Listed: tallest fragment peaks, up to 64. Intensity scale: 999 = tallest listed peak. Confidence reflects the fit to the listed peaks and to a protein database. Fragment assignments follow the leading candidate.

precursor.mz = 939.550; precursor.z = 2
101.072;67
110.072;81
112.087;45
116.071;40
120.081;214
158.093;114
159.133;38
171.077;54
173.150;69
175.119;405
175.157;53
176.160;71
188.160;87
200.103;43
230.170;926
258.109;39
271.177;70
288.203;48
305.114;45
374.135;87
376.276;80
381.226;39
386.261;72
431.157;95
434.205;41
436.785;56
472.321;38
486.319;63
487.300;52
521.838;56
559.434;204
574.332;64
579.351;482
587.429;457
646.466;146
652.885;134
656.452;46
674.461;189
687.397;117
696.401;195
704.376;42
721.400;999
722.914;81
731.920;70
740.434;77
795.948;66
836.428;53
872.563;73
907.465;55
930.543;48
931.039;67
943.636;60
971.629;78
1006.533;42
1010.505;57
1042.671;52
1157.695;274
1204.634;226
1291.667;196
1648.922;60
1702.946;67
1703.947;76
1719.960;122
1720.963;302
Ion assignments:
175.119  y1 +R
288.203  y2 +I
487.300  y4 +AQ
574.332  y5 +S
721.400  y6 +F
836.428  y7 +D
907.465  y8 +A
1006.533  y9 +V
1204.634  y11 +PT
1291.667  y12 +S
587.429  b1 +[TMT6plex]-K[TMT6plex]
674.461  b2 +S
872.563  b4 +PT
971.629  b5 +V
1042.671  b6 +A
521.838  b6 2+
1157.695  b7 +D
579.351  b7 2+
652.885  b8 2+ +F
696.401  b9 2+ +S
731.920  b10 2+ +A
795.948  b11 2+ +Q
158.093  y1-NH3
271.177  y2-NH3
704.376  y6-NH3
656.452  b2-H2O
687.397  b9-H2O 2+
722.914  b10-H2O 2+
559.434  a1
646.466  a2
943.636  a5
930.543  precursor-H2O 2+
931.039  precursor-NH3 2+
200.103  AQ internal
434.205  FSAQ internal
101.072  Imm-Q
112.087  Imm-R-NH3
120.081  Imm-F
230.170  whole tag
Leading candidate: [TMT6plex]-K[TMT6plex]SPTVADFSAQIR, probability 99%
Modifications: a TMT 6/10/11-plex tag on the N-terminus and a TMT 6/10/11-plex tag on K1
Formula: C78[13C]8H142N20[15N]2O24
Monoisotopic mass: 1877.0776 Da
Neutral mass: 1877.085 Da
Order not shown by the fragments: P3-T4

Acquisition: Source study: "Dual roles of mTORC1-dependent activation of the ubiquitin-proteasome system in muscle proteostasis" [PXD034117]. The sample material stems from Mus musculus. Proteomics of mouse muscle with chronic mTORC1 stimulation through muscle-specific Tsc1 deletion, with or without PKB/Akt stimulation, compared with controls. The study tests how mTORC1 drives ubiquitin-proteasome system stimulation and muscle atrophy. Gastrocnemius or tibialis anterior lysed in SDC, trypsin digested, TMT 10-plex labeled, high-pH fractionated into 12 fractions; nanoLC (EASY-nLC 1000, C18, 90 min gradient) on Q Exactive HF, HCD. Experimental condition: material: skeletal muscle. The protein sample was treated with trypsin for digestion. The spectra were recorded on Q Exactive HF.